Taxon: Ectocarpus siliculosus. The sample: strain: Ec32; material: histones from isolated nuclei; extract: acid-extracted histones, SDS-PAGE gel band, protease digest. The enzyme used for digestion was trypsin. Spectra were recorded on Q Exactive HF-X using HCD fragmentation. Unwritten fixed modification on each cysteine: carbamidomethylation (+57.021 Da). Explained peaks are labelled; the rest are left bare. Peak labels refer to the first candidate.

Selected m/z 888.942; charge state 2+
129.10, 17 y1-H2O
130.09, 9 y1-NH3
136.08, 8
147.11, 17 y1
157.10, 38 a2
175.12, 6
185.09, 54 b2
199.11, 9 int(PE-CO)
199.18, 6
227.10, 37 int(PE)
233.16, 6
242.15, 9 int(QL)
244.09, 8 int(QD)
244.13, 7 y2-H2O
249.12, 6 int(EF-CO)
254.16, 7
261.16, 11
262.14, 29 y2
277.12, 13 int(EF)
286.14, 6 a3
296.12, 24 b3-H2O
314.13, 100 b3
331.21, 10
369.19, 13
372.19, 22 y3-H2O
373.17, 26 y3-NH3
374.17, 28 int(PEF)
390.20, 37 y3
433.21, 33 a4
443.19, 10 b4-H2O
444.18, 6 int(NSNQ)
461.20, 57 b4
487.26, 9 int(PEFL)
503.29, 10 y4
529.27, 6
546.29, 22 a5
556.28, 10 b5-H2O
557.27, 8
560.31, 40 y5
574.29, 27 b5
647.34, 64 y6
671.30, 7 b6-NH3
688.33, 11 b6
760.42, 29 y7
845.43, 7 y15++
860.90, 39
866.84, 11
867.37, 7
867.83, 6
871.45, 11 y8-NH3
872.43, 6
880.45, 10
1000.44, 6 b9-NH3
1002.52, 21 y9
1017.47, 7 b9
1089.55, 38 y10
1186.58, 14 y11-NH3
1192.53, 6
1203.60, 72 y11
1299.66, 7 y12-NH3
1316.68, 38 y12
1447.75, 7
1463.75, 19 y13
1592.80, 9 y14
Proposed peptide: SPEFLNSNQLSGIQDK
Probability correct: 99%
Modifications: none | Chemical formula: C76H121N21O28 | Calculated monoisotopic mass: 1775.8690 Da | Share of listed intensity explained: 86% | Bond coverage: 14 of 15 | Species: Ectocarpus siliculosus